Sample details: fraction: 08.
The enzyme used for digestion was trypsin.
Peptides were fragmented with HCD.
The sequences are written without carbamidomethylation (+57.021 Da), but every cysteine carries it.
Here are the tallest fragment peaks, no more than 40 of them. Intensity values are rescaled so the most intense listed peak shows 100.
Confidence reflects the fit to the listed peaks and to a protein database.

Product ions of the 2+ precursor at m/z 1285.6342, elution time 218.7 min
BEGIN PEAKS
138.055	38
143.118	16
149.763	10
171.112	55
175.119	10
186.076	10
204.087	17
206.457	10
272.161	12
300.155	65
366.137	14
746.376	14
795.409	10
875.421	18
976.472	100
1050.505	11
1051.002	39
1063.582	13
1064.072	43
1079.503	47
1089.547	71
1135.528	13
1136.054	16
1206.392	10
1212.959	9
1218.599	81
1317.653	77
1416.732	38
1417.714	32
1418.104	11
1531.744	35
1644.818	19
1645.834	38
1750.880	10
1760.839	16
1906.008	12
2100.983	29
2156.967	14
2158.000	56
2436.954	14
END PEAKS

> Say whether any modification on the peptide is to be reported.
Yes. Mods: deamidation on Q8.

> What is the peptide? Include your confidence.
AVEIGPDQ[Deamidated]DLDVVEITENSQELR
Reliability: 95%

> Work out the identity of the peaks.
143.118 a2 | 171.112 b2 | 175.119 y1 | 272.161 a3 | 300.155 b3 | 746.376 y6 | 875.421 y7 | 976.472 y8 | 1051.002 y18++ | 1079.503 y19++ | 1089.547 y9 | 1136.054 y20++ | 1218.599 y10 | 1317.653 y11 | 1416.732 y12 | 1531.744 y13 | 1644.818 y14 | 2100.983 y18 | 2158.000 y19

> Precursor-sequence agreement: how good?
The theoretical m/z is 1285.6270, which gives an error of +5.6 ppm.

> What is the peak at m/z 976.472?
m/z 976.472 is assigned as y8, that is, the last 8 residues (TENSQELR), charge 1+.

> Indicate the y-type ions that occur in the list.
y1, y6, y7, y8, y9, y10, y11, y12, y13, y14, y18, y19 and y20.

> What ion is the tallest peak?
Assignment for m/z 976.472: y8, i.e. the last 8 residues (TENSQELR), charge 1+.